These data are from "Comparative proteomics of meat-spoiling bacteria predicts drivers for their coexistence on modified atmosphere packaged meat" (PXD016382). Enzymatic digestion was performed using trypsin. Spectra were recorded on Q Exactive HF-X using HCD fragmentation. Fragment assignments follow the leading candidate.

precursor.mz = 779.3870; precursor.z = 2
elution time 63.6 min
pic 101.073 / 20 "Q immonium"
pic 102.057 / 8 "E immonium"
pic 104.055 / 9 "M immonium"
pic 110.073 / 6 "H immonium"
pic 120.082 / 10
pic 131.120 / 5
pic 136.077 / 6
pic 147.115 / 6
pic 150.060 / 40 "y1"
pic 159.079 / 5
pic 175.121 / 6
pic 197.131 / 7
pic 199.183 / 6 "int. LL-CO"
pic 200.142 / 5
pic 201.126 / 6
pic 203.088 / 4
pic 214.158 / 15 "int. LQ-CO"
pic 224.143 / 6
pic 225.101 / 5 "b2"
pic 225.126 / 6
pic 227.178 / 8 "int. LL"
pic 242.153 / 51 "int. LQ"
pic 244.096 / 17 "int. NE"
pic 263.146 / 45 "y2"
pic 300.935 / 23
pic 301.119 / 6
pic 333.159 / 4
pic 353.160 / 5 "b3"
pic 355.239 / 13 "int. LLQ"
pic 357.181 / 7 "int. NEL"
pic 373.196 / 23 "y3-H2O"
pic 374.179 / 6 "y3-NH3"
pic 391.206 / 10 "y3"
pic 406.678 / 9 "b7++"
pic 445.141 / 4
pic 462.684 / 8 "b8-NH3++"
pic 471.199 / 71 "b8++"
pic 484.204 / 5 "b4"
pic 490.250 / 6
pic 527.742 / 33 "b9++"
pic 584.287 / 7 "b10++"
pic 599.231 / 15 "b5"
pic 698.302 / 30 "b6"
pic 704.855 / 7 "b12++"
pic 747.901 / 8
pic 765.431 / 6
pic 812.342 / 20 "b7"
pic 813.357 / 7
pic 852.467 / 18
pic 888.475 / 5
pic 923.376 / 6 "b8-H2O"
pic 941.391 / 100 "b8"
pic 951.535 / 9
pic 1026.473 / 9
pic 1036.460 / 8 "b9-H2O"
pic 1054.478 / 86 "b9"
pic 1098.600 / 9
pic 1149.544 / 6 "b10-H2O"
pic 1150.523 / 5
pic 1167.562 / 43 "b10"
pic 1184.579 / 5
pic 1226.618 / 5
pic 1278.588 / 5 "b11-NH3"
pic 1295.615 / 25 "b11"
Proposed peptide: HSQMDVNELLQLM (confidence 99%)
Formula: C65H108N18O22S2; Monoisotopic mass: 1556.7327 Da; Matched intensity: 80%; Bonds covered: 11 of 12; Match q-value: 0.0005; Species: Brochothrix thermosphacta; Measured neutral mass: 1556.759 Da; Peptide ends: one end was not made by the enzyme; Order taken from the database: H1-S2